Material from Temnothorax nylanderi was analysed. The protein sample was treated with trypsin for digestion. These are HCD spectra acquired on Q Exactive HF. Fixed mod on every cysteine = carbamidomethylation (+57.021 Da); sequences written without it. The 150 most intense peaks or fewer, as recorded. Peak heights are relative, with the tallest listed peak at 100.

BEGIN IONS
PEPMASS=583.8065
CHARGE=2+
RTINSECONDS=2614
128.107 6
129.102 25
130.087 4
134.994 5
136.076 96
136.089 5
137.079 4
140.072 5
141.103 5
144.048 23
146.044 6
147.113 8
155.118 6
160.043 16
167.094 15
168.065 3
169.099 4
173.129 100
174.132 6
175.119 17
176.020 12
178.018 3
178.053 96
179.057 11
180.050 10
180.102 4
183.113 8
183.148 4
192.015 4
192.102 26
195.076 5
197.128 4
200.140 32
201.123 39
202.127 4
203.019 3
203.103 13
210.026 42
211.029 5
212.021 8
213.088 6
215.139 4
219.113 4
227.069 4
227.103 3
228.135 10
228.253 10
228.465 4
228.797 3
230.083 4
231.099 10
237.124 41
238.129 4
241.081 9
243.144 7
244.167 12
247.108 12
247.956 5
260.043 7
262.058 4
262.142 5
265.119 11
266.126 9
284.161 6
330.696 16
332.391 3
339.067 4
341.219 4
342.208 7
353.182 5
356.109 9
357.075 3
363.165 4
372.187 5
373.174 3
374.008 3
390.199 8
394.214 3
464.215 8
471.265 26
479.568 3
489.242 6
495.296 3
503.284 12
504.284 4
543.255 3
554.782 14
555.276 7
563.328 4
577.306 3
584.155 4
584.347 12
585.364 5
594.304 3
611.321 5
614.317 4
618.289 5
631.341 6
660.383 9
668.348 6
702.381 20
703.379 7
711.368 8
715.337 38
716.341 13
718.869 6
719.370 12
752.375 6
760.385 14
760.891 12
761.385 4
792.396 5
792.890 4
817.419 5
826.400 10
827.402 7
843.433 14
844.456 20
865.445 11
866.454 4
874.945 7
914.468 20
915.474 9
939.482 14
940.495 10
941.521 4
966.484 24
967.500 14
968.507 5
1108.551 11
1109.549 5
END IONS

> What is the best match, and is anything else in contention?
TVTYAQLQDK
Confidence: 99%

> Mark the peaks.
m/z 147.11: y1
m/z 262.14: y2
m/z 390.20: y3
m/z 503.28: y4
m/z 631.34: y5
m/z 702.38: y6
m/z 865.45: y7
m/z 966.48: y8
m/z 201.12: b2
m/z 129.10: y1-H2O
m/z 130.09: y1-NH3
m/z 372.19: y3-H2O
m/z 373.17: y3-NH3
m/z 614.32: y5-NH3
m/z 183.11: b2-H2O
m/z 284.16: b3-H2O
m/z 760.39: b7-NH3
m/z 173.13: a2
m/z 363.17: internal YAQ
m/z 464.22: internal TYAQ
m/z 136.08: Y immonium
m/z 137.08: Y immonium isotope
m/z 174.13: a2 isotope
m/z 202.13: b2 isotope
m/z 504.28: y4 isotope
m/z 703.38: y6 isotope
m/z 761.39: b7-NH3 isotope
m/z 866.45: y7 isotope